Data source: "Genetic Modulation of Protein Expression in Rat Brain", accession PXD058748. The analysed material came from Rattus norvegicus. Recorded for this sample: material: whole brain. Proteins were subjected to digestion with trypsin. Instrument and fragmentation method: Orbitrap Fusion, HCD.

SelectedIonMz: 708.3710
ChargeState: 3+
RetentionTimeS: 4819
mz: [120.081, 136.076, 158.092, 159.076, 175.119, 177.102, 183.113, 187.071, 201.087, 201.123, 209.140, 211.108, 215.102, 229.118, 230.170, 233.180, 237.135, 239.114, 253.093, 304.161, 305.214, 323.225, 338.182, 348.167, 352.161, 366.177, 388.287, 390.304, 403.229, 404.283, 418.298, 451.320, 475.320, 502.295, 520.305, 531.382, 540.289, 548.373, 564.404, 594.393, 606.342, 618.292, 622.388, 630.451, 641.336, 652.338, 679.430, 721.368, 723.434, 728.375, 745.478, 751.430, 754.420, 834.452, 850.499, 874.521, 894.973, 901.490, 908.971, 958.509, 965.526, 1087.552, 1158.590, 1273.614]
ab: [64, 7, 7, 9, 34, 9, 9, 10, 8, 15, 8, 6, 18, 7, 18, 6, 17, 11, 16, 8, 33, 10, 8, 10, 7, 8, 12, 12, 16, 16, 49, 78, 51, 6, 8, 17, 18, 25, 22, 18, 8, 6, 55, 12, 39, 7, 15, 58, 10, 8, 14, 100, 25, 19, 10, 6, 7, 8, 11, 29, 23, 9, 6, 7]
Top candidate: [+304.2071]-LGFEVDAEGFITHVER
Posterior probability: 99%
Modifications: a TMTpro tag on the N-terminus | Precursor error: -5.1 ppm | Bonds covered: 15 of 15 | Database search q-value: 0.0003 | Order not fixed by the main ion series: none
Fragment ions: 120.08 [immonium F]; 158.09 [y_1-NH3]; 159.08 [internal DA-CO]; 175.12 [y_1]; 187.07 [internal DA]; 201.09 [internal AE]; 201.12 [internal EV-CO]; 209.14 [internal HV-CO]; 211.11 [internal EV-H2O]; 215.10 [internal VD]; 229.12 [internal EV]; 237.14 [internal HV]; 239.11 [internal TH]; 304.16 [y_2]; 305.21 [cleaved tag]; 338.18 [internal THV]; 348.17 [internal HVE-H2O]; 366.18 [internal HVE]; 390.30 [a_1]; 403.23 [y_3]; 418.30 [b_1]; 475.32 [b_2]; 540.29 [y_4]; 594.39 [a_3]; 622.39 [b_3]; 641.34 [y_5]; 723.43 [a_4]; 751.43 [b_4]; 754.42 [y_6]; 850.50 [b_5]; 901.49 [y_7]; 958.51 [y_8]; 965.53 [b_6]; 1087.55 [y_9]; 1158.59 [y_10]; 1273.61 [y_11]